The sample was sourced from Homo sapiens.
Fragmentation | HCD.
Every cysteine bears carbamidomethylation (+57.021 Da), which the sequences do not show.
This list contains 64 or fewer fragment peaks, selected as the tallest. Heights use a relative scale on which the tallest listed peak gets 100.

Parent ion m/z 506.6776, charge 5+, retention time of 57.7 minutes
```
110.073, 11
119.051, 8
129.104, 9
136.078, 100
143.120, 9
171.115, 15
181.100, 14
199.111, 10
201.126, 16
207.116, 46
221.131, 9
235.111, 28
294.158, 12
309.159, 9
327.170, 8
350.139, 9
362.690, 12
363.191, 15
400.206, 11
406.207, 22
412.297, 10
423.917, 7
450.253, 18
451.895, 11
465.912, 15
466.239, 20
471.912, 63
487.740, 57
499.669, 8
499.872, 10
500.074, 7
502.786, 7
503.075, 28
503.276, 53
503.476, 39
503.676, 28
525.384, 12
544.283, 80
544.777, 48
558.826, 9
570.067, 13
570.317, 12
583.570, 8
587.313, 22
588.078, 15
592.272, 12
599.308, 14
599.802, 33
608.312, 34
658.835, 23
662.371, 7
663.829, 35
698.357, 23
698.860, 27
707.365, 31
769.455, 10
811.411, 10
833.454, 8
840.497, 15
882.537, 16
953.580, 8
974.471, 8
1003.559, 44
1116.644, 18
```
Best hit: TAIYDRILGIPTQLYSHHFQR [high, 99%]
Chemical formula: C116H177N33O31 | Share of listed intensity explained: 68% | Protein match: Pre-mRNA-processing factor 39 (PRPF39, Q86UA1) | Taxon: Homo sapiens
Peak annotations:
imm. H 110.073
imm. Y 136.078
internal LG-CO 143.120
internal LG 171.115
internal PT-H2O 181.100
internal PT 199.111
y4++ 294.158
internal PTQ-H2O 309.159
internal PTQ 327.170
y5++ 362.690
y8+++ 363.191
y6++ 406.207
y3 450.253
y11+++ 471.912
y7++ 487.740
prec-H2O^5 503.075
prec-NH3^5 503.276
prec-NH3^5 M+1 503.476
prec-NH3^5 M+2 503.676
y8++ 544.283
b10++ 558.826
y4 587.313
y9-H2O++ 599.308
y9-NH3++ 599.802
y9++ 608.312
y10++ 658.835
y11-H2O++ 698.357
y11-H2O++ M+1 698.860
y11++ 707.365
b14-H2O++ 769.455
y6 811.411
b7 833.454
y7 974.471
b9 1003.559
b10 1116.644